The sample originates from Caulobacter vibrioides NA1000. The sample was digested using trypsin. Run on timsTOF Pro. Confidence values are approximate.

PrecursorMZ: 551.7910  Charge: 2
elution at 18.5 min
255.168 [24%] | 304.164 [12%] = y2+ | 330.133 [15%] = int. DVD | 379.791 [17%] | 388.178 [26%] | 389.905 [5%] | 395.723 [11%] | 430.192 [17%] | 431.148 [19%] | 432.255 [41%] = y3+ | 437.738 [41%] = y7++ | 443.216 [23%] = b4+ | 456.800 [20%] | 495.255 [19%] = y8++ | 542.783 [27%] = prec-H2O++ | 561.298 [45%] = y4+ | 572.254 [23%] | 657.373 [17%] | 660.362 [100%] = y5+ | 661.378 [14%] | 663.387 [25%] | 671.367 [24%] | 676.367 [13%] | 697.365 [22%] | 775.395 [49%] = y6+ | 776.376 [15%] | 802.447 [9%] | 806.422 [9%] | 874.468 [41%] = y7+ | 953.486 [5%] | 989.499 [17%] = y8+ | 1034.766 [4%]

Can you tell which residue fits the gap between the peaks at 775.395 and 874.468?
The step is 99.073; valine (V) has residue mass 99.068 and matches it.

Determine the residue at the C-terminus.
Arginine, symbol R.

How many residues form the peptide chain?
A total of 9 residues.

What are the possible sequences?
LDVDVEKER (firm, 99%)

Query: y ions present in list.
y2, y3, y4, y5, y6, y7 and y8.

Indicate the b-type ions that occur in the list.
b4.

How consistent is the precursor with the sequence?
m/z calculated: 551.7906. Resulting error: +0.8 ppm.

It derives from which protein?
30S ribosomal protein S1 (CCNA_03702, A0A0H3CCW5), residues 430 to 438.